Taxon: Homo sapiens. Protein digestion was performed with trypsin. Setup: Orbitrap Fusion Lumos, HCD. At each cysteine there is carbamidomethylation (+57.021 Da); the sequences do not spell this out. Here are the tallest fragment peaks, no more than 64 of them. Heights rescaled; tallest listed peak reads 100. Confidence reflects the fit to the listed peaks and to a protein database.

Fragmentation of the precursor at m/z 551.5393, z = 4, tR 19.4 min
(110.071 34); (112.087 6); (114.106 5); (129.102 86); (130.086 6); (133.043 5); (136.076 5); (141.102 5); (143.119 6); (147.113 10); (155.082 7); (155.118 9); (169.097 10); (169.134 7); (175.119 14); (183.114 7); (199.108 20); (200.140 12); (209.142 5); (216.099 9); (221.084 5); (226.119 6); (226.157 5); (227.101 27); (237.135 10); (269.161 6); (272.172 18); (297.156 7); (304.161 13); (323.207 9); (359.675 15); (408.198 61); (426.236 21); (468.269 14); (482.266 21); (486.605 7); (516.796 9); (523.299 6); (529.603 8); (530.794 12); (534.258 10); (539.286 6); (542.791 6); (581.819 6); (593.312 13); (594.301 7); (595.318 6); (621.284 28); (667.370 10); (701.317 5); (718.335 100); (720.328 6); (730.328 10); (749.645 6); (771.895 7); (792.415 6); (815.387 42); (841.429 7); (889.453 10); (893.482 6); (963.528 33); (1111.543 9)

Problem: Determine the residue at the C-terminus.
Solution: R = arginine.

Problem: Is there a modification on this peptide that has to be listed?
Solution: No, none.

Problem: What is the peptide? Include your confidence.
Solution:
  KAPEPPKTDKPGAAPPSTEER (99%)

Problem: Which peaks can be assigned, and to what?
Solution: immonium R-NH3 112.087; int AP-CO 141.102; int PG 155.082; int AP 169.097; y1 175.119; b2-NH3 183.114; int PE-CO 199.108; b2 200.140; int PGA 226.119; int PK 226.157; int PE 227.101; int PGAA 297.156; y2 304.161; int PPK 323.207; y6++ 359.675; y7++ 408.198; b4 426.236; y4 534.258; int PPKTD 539.286; y17+++ 593.312; y5 621.284; y6-NH3 701.317; y6 718.335; y15++ 792.415; y7 815.387; y17++ 889.453; y11 1111.543

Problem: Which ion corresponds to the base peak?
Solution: That's y6 at m/z 718.335, in other words the last 6 residues (PSTEER), charge 1+.

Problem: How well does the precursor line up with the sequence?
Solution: Since the calculated m/z is 551.5393, the error works out to 0.0 ppm.

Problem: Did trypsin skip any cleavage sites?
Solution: Missed cleavages: 2; C-terminal to K1 and K7.

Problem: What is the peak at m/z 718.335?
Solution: m/z 718.335 is labelled y6, which refers to the last 6 residues (PSTEER), charge 1+.